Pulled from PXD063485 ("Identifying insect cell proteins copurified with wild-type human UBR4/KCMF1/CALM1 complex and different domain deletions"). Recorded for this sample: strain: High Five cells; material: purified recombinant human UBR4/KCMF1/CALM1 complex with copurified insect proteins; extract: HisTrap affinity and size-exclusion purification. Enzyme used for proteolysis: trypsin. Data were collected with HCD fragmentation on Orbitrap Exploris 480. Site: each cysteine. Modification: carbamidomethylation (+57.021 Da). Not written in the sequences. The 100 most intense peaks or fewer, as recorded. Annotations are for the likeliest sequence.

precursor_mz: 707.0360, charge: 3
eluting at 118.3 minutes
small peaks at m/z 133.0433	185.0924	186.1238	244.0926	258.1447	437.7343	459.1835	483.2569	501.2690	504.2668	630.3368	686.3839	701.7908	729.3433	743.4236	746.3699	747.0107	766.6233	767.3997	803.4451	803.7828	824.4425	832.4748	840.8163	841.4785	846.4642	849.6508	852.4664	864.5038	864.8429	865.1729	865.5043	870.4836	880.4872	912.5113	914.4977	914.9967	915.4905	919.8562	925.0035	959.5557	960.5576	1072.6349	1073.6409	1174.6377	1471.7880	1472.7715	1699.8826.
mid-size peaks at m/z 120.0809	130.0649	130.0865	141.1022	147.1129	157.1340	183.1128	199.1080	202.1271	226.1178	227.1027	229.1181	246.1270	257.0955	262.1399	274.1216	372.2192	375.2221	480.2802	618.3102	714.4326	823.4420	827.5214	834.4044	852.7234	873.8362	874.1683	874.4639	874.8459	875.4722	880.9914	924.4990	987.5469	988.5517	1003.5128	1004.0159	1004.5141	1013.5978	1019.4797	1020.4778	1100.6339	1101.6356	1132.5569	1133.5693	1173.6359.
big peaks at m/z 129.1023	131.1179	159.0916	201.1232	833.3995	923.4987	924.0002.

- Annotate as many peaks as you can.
  147.1129,y1 +K
262.1399,y2 +D
375.2221,y3 +L
504.2668,y4 +E
618.3102,y5 +N
746.3699,y6 +Q
833.3995,y7 +S
1019.4797,y8 +W
1132.5569,y9 +L
823.4420,y13²⁺
923.4987,y15²⁺ +SL
1003.5128,y16²⁺ +C
274.1216,b2 +LC
743.4236,b6
372.2192,b6²⁺
874.4639,b7 +M
437.7343,b7²⁺
987.5469,b8 +I
1100.6339,b9 +L
129.1023,y1-H2O
130.0865,y1-NH3
729.3433,y6-NH3
914.4977,y15-H2O²⁺
246.1270,a2
846.4642,a7
959.5557,a8
1072.6349,a9
183.1128,internal SL-H2O
201.1232,internal SL
229.1181,internal LD
244.0926,internal NE
459.1835,internal SQNE
133.0433,immonium C(cam)
159.0916,immonium W
202.1271,internal SL 13C
834.4044,y7 13C
875.4722,b7 13C
914.9967,y15-H2O²⁺ 13C
915.4905,y15-H2O²⁺ 13C2
924.0002,y15²⁺ 13C
924.4990,y15²⁺ 13C2
925.0035,y15²⁺ 13C3
960.5576,a8 13C
988.5517,b8 13C
1004.0159,y16²⁺ 13C
1004.5141,y16²⁺ 13C2
1020.4778,y8 13C
1073.6409,a9 13C
1101.6356,b9 13C
1133.5693,y9 13C

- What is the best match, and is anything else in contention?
  LCSLLRMILWSQNELDK (99%)

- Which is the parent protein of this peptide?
  Glucose-induced degradation protein 8 homolog isoform X1 (LOC113502272, A0A7E5WFU8), residues 197 to 213.

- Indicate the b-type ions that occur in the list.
  b2, b6, b7, b8 and b9.

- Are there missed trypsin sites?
  1: after R6.

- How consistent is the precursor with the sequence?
  Computed m/z 707.0395, giving -4.9 ppm error.